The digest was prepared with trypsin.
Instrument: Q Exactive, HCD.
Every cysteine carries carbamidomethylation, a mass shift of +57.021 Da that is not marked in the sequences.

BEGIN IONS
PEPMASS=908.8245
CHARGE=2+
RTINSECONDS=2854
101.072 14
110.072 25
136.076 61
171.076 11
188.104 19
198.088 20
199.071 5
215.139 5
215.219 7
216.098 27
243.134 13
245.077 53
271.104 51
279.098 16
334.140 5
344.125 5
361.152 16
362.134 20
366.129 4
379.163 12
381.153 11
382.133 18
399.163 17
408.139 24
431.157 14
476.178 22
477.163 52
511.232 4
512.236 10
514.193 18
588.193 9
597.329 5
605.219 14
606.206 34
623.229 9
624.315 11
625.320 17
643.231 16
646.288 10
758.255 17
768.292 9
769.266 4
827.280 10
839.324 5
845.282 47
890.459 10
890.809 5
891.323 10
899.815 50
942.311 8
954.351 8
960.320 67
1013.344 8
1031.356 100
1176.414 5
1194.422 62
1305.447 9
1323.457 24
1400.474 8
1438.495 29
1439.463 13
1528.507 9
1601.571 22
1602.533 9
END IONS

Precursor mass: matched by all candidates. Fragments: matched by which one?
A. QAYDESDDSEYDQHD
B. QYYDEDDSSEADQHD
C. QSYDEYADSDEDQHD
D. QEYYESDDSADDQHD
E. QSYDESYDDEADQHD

Which one? C, QSYDEYADSDEDQHD. How many b and y ions match? 3 for A, 3 for B, 15 for C, 3 for D and 10 for E.

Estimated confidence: 99%
Identified fragments:
101.072  a1
110.072  Imm-H
136.076  Imm-Y
188.104  a2
198.088  b2-H2O
199.071  b2-NH3
216.098  b2
245.077  internal DE
271.104  y2
279.098  internal YD
361.152  b3-H2O
362.134  b3-NH3
366.129  internal SYD
379.163  b3
381.153  y3-H2O
382.133  y3-NH3
399.163  y3
408.139  internal YDE
476.178  b4-H2O
477.163  b4-NH3
514.193  y4
605.219  b5-H2O
606.206  b5-NH3
623.229  b5
643.231  y5
758.255  y6
768.292  b6-H2O
769.266  b6-NH3
827.280  y7-H2O
839.324  b7-H2O
845.282  y7
899.815  prec-H2O++
942.311  y8-H2O
954.351  b8-H2O
960.320  y8
1013.344  y9-H2O
1031.356  y9
1176.414  y10-H2O
1194.422  y10
1305.447  y11-H2O
1323.457  y11
1400.474  b12-H2O
1438.495  y12
1601.571  y13